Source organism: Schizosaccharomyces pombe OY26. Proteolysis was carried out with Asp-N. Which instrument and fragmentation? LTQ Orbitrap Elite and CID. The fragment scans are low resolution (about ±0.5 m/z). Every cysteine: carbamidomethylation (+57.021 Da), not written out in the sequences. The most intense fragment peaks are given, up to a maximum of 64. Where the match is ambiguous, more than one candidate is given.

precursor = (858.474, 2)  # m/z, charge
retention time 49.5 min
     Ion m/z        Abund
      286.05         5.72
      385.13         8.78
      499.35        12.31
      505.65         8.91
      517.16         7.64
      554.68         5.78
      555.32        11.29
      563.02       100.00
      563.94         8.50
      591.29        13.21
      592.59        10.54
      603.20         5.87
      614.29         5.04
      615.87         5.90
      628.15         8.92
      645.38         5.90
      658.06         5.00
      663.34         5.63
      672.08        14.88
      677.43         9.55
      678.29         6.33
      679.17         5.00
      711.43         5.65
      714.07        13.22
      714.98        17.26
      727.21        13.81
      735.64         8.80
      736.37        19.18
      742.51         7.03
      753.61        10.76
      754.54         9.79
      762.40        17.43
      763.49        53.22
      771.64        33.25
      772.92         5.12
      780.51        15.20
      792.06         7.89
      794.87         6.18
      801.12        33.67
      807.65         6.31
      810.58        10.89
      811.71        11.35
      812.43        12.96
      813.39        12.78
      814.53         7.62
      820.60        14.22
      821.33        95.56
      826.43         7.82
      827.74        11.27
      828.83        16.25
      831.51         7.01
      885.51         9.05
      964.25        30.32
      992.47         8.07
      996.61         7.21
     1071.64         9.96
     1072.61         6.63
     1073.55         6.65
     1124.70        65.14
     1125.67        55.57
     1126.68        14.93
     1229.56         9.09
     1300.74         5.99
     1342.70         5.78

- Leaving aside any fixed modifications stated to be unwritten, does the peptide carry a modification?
  Nope.

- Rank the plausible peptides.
  DGDKTKWGGKGVLKAVG
Confidence in the match: 99%
Runners-up: -

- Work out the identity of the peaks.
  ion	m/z
y8	771.64
y10	885.51
y11	1071.64
y13	1300.74
y14++	714.98
y16++	801.12
b5	517.16
b6	645.38
b7	831.51
b10	1073.55
b12	1229.56
b13	1342.70
b13++	672.08
b16++	821.33
y15-H2O++	763.49
y16-H2O++	792.06
b5-H2O	499.35
b6-NH3	628.15
y11 isotope	1072.61